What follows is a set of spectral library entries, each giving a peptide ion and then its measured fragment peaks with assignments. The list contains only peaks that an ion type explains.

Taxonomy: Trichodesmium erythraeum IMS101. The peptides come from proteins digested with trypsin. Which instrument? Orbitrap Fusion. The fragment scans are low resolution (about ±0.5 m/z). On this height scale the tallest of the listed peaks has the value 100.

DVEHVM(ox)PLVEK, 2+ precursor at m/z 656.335
129.0   23 (y1-H2O), 147.0   37 (y1), 187.1   54 (a2), 258.1   39 (y2-H2O), 276.2   39 (y2)
375.2   21 (y3), 453.1   35 (a4), 464.1   18 (b4-NH3), 481.1   65 (b4), 482.3   26 (b4 13C)
484.7   21 (y8++), 580.1   63 (b5), 581.2   23 (b5 13C), 585.3   45 (y5), 727.2   100 (b6)
728.2   17 (b6 13C), 732.4   18 (y6), 831.4   31 (y7), 937.4   22 (b8), 1036.4   16 (b9)
Assignment confidence: near certain, 99%